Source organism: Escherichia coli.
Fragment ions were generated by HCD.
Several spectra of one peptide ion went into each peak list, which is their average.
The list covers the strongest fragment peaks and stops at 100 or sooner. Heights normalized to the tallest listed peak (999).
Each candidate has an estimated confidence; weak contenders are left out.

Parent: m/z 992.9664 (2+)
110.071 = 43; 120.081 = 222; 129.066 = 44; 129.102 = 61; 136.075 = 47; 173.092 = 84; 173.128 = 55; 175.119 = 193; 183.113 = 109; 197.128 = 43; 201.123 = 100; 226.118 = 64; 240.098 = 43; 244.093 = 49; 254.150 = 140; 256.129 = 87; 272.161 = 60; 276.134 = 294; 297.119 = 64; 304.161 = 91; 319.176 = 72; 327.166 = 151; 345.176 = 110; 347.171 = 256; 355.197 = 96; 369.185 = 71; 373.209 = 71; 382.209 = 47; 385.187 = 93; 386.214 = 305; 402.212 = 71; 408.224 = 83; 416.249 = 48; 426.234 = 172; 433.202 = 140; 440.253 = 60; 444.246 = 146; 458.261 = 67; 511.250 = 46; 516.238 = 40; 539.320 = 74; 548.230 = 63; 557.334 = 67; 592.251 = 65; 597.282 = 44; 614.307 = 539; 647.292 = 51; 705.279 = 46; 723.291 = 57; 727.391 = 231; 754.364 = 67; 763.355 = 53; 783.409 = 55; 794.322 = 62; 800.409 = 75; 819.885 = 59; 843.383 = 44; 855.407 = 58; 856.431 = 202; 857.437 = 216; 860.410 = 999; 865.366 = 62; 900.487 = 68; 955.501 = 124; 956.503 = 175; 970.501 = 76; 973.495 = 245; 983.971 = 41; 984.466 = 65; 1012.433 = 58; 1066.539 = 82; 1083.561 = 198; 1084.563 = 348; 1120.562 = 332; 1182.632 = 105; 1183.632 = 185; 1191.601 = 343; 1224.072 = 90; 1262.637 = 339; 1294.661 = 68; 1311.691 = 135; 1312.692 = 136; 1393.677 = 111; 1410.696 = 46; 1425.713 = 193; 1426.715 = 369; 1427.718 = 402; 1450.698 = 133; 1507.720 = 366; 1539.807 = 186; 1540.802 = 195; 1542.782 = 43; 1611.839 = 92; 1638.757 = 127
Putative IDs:
1) GAFAMGGMAAFIPSKDEER (almost certain)
PTMs: none
Calculated mass: 1983.9183 Da
Backbone bonds with an ion: 16 of 18
Explained peaks:
  120.08 Imm-F
  129.07 b2
  175.12 y1
  276.13 b3
  304.16 y2
  319.18 a4
  347.17 b4
  433.20 y3
  548.23 y4
  592.25 b7
  705.28 b8-H2O
  723.29 b8
  754.36 y14²⁺
  763.36 y6
  819.89 y15²⁺
  843.38 y7-NH3
  855.41 y16²⁺
  860.41 y7
  865.37 b10
  973.50 y8
  1012.43 b11
  1120.56 y9
  1191.60 y10
  1262.64 y11
  1393.68 y12
  1450.70 y13
  1507.72 y14
  1638.76 y15